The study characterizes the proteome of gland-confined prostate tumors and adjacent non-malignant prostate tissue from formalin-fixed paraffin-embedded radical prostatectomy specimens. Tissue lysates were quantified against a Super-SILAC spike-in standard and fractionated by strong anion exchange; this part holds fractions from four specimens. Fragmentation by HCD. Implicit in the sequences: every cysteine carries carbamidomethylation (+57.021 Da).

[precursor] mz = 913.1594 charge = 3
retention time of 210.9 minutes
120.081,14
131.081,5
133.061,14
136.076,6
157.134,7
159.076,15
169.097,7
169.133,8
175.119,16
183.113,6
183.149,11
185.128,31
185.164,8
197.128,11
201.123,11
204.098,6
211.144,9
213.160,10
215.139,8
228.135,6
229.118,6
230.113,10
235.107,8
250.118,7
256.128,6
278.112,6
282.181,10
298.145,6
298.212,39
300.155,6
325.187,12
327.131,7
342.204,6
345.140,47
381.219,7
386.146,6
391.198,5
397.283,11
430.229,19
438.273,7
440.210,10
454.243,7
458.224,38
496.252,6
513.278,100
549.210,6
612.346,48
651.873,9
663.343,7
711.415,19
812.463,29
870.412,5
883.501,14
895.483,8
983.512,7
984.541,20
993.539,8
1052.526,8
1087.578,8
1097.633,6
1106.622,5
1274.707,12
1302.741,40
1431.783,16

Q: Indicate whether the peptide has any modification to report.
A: No modifications to list.

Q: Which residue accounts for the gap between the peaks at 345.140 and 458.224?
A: That is a gap of 113.084, so it matches leucine or isoleucine (L/I) (residue mass 113.084).

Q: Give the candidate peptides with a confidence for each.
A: SAADIPINISETDLSLLTATVVPPSGR
Chance of being right: 99%

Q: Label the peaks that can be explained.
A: 175.119 y1, 513.278 y5, 612.346 y6, 711.415 y7, 812.463 y8, 883.501 y9, 984.541 y10, 1097.633 y11, 159.076 b2, 230.113 b3, 345.140 b4, 458.224 b5, 895.483 b9, 496.252 y5-NH3, 327.131 b4-H2O, 440.210 b5-H2O, 131.081 a2, 430.229 a5, 169.133 internal VP-CO, 183.113 internal IS-H2O, 183.149 internal IP-CO, 197.128 internal VP, 201.123 internal IS, 211.144 internal IP, 215.139 internal LT, 228.135 internal IN, 229.118 internal DI, 300.155 internal ADI, 325.187 internal PIN, 438.273 internal IPIN

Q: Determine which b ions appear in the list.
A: b2, b3, b4, b5 and b9.

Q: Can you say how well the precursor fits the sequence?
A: The theoretical m/z is 913.1588, which gives an error of +0.7 ppm.